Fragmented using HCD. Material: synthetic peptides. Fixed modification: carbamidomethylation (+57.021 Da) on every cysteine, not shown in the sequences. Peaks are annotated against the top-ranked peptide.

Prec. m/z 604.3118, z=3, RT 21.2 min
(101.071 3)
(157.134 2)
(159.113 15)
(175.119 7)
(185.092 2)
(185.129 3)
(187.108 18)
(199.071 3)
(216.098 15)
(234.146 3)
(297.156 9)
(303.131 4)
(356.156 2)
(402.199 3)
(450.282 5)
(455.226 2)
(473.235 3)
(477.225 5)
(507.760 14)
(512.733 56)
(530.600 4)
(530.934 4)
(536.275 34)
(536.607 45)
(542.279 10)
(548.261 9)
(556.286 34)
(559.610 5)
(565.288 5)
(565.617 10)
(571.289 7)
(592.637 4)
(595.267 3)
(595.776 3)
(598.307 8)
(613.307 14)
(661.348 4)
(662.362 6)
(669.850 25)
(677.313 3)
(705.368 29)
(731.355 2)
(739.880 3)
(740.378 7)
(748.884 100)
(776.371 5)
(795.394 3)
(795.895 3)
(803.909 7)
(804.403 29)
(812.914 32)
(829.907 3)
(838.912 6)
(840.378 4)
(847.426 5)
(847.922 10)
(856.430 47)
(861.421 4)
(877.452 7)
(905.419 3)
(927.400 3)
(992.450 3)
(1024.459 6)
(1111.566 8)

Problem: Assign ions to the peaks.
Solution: y(1) = 175.119; y(3) = 450.282; y(5) = 662.362; y(7) = 877.452; y(8)²⁺ = 507.760; y(9) = 1111.566; y(9)²⁺ = 556.286; y(10)²⁺ = 613.307; y(11)²⁺ = 669.850; y(12)²⁺ = 705.368; y(13)²⁺ = 748.884; y(14)²⁺ = 812.914; y(14)³⁺ = 542.279; y(15)²⁺ = 856.430; y(15)³⁺ = 571.289; b(2) = 187.108; b(4) = 402.199; b(5) = 473.235; y(13)-H2O²⁺ = 739.880; y(13)-NH3²⁺ = 740.378; y(14)-H2O²⁺ = 803.909; y(14)-NH3²⁺ = 804.403; y(15)-H2O²⁺ = 847.426; y(15)-NH3²⁺ = 847.922; b(3)-H2O = 297.156; b(5)-H2O = 455.226; a(2) = 159.113; precursor-H2O³⁺ = 598.307; internal AL-CO = 157.134; internal SP = 185.092; internal AL = 185.129; internal SQ = 216.098; internal SQS = 303.131; imm(Q) = 101.071

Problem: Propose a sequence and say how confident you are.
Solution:
- VSQSALNPHQSPDFKR, 99%